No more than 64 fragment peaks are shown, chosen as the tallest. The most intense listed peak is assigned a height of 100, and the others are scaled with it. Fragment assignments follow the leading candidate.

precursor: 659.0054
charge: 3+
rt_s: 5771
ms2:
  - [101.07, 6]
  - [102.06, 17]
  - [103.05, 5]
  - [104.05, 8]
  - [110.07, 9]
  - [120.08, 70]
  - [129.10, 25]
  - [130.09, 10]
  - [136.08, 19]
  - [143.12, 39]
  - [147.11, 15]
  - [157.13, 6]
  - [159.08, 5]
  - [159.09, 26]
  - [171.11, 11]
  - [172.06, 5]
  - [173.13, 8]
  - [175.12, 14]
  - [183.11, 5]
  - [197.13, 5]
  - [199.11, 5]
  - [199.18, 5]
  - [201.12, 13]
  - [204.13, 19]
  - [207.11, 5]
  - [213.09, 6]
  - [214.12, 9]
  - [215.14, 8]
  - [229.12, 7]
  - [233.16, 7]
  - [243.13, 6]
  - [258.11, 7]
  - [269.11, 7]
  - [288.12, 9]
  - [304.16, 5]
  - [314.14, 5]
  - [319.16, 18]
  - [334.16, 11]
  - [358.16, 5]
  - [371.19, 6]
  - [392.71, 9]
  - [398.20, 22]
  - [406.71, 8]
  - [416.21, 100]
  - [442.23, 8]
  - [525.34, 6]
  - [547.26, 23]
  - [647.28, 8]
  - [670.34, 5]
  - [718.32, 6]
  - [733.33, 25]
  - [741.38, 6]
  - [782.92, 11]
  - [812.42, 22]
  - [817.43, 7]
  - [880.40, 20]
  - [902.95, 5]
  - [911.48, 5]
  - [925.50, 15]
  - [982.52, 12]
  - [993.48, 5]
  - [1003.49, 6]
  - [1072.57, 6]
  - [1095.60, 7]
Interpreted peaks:
- y1, 147.11
- y2, 204.13
- y3, 319.16
- y4, 416.21
- y5, 547.26
- y6, 733.33
- y7, 880.40
- y8, 993.48
- y16^2, 902.95
- b2, 171.11
- b9, 911.48
- b10, 982.52
- b11, 1095.60
- y1-H2O, 129.10
- y1-NH3, 130.09
- y4-H2O, 398.20
- a2, 143.12
- int(PT), 199.11
- int(ID-CO), 201.12
- int(PN(+0.98)), 213.09
- int(ID), 229.12
- int(DAA), 258.11
- int(PTD), 314.14
- int(FW), 334.16
- int(IDAA), 371.19
- int(PTDK), 442.23
- int(PTDKID), 670.34
- immonium M, 104.05
- immonium F, 120.08
- immonium W, 159.09
Suggested sequence: GLPTDKIDAALFWMPN(+0.98)GK - 99%
Modifications: deamidation on N16; Error: +1.2 ppm; Matched intensity: 66%; Source protein: Matrix metalloproteinase-14 (MMP14, P50281); Species: Homo sapiens; Observed mass: 1973.994 Da; Stretches of unproven order: G1-L2, P3-A9

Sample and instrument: The sample material stems from Homo sapiens. The sample: material: bladder tissue; method: LC-MS/MS, Q Exactive HF. The protease here was trypsin. Note that fragmentation was by HCD.